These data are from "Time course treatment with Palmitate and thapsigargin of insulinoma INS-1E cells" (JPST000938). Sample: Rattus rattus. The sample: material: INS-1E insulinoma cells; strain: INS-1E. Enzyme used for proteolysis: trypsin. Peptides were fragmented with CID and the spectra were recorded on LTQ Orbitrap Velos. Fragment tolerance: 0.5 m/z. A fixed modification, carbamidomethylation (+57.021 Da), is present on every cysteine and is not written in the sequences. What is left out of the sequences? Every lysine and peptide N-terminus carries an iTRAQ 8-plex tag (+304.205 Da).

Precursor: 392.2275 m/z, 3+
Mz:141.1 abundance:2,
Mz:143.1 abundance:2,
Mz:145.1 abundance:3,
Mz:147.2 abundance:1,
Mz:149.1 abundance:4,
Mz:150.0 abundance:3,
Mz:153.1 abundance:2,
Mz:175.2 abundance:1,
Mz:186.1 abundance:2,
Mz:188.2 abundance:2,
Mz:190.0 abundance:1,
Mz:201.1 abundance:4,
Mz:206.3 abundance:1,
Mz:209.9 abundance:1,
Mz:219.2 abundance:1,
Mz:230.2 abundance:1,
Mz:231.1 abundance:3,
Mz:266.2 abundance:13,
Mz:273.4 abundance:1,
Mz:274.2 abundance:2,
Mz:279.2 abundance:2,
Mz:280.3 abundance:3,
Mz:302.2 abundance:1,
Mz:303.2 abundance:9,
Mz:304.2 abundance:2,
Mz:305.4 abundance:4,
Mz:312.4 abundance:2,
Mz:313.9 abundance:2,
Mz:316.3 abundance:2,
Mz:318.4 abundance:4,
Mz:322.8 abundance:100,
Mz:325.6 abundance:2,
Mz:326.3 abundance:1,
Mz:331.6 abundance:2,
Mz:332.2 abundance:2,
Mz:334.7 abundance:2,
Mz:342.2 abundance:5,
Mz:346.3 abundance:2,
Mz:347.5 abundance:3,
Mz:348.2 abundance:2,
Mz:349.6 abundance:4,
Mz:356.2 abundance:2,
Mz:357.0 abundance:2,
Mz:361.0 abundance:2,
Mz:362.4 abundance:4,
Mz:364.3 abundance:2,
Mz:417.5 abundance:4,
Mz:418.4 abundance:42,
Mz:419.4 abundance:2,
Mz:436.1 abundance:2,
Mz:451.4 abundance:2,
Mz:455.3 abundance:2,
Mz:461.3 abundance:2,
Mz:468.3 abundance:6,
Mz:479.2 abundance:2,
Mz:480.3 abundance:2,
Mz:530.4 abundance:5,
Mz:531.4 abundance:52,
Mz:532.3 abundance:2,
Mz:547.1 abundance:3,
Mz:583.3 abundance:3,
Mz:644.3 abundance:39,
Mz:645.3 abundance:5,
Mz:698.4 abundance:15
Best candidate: ILPEDQR (favoured, 80%); IIPEDQR (outside chance, 10%)
The I/L forms fit the peaks equally well.
Precursor neutral mass: 1173.661 Da
Assigned peaks for the leading candidate: [(322.8, "y5++"), (531.4, "b2"), (418.4, "b1"), (644.3, "y5"), (266.2, "b2++"), (303.2, "y2"), (645.3, "y5 iso1"), (419.4, "b1 iso1"), (532.3, "b2 iso1")]